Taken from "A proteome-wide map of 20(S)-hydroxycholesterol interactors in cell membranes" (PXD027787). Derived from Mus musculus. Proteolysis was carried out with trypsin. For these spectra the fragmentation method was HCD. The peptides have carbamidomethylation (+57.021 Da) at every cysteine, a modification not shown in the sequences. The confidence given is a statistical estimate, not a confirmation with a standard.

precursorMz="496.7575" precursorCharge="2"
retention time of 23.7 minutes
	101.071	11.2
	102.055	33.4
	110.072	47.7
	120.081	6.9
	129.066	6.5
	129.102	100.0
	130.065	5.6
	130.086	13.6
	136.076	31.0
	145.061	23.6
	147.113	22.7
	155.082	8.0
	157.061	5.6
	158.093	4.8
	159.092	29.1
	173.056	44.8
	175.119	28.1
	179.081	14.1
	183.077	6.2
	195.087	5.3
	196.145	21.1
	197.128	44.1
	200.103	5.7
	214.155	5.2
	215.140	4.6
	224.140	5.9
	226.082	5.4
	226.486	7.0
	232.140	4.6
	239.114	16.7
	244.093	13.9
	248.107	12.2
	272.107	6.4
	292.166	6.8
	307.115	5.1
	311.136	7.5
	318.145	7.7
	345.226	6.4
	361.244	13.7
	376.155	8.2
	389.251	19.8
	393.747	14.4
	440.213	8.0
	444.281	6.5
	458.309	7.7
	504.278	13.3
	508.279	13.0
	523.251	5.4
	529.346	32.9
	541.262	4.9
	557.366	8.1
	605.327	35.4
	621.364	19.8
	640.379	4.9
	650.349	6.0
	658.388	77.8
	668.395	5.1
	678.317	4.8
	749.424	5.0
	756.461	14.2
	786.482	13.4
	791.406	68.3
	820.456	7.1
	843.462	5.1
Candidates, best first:
1) (carb)-EAQLM(ox)TLK - highly likely
Molecular formula: C41H73N11O15S
Mass error: -0.4 ppm
Share of listed intensity explained: 34%
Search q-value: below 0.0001
Source protein: Glycerol-3-phosphate dehydrogenase, mitochondrial (Gpd2, Q64521)
Residues: 58-65
Taxon: Mus musculus
Measured neutral mass: 991.500 Da
Residues whose order the peaks leave open: T6-L7
Marked peaks: 101.071 -> Q immonium, 102.055 -> E immonium, 129.102 -> y_1-H2O, 130.086 -> y_1-NH3, 145.061 -> a_1, 147.113 -> y_1, 173.056 -> b_1, 226.082 -> b_2-H2O, 244.093 -> b_2, 361.244 -> y_3, 444.281 -> y_4-CH4SO, 508.279 -> y_4, 557.366 -> y_5-CH4SO, 621.364 -> y_5, 749.424 -> y_6, 756.461 -> y_7-CH4SO, 820.456 -> y_7